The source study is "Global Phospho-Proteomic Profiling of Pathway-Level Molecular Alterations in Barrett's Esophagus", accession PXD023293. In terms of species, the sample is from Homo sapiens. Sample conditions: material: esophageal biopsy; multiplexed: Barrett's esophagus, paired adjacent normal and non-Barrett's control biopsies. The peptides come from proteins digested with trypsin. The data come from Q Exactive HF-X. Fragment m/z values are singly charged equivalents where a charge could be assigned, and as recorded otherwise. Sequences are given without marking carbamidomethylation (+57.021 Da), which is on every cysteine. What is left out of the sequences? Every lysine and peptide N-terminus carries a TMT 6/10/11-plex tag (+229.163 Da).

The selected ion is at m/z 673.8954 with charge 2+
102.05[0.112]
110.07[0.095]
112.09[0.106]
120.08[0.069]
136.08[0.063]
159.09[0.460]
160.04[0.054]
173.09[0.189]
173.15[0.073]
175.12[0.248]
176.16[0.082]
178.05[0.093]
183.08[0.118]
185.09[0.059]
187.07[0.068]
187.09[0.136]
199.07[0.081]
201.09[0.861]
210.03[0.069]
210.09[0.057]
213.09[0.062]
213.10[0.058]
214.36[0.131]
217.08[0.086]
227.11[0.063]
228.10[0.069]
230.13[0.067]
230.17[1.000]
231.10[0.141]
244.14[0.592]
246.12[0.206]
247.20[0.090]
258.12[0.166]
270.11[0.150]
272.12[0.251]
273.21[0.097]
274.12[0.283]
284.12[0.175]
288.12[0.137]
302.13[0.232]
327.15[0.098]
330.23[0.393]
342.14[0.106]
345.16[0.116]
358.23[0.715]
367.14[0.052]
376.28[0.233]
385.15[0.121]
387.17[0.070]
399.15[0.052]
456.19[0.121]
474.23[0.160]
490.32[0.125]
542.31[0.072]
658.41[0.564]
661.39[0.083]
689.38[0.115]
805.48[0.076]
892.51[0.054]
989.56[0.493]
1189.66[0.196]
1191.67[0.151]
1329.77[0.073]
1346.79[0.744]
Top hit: QPSFPANK [high, 99%]
Molecular formula: C56[13C]8H101N13[15N]2O16 | Calculated mass: 1345.7760 Da | Precursor mass error: +0.2 ppm | Backbone bonds with an ion: 6 of 7 | Protein: Rab11 family-interacting protein 1 (RAB11FIP1, Q6WKZ4) | Protein's organism: Homo sapiens | Precursor neutral mass: 1345.776 Da | Residues the ladder does not order: P5-A6
Marked peaks: immonium F at 120.08, intact tag at 230.17, a1 at 330.23, b1 at 358.23, y1 at 376.28, y2 at 490.32, b3 at 542.31, y4 at 658.41, a4 at 661.39, b4 at 689.38, y5 at 805.48, y6 at 892.51, y7 at 989.56, prec at 1346.79